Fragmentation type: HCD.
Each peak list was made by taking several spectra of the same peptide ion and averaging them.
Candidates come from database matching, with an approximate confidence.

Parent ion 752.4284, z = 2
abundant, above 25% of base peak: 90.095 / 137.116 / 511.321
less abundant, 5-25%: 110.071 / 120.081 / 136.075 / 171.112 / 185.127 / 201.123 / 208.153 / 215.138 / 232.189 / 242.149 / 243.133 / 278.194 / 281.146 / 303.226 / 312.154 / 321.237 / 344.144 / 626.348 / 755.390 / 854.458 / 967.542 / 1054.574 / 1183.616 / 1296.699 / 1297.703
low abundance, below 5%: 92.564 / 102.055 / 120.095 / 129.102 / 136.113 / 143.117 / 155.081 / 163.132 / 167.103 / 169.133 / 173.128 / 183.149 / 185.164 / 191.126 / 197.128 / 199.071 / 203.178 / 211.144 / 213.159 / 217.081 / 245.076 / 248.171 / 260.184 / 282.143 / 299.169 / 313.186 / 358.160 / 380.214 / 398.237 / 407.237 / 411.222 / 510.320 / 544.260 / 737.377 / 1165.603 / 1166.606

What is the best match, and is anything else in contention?
AK[Label:13C(6)15N(2)]LESLVEDLVNR[Label:13C(6)15N(4)] [confident, 99%]

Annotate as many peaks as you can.
y1: 185.127
y2: 299.169
y3: 398.237
y4: 511.321
y5: 626.348
y6: 755.390
y7: 854.458
y8: 967.542
y9: 1054.574
y10: 1183.616
y11: 1296.699
b2: 208.153
b3: 321.237
y2-NH3: 282.143
y6-H2O: 737.377
y10-H2O: 1165.603
b2-NH3: 191.126
b3-H2O: 303.226
int VED: 344.144
int EDL: 358.160
imm. E: 102.055
y10-H2O isotope: 1166.606
y11 isotope: 1297.703

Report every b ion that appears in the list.
b2 and b3.

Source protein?
Chaperone protein DnaK (dnaK, P0A6Y8), residues 303 to 315.

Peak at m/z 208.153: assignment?
m/z 208.153 is labelled b2, which refers to the first 2 residues (AK), charge 1+.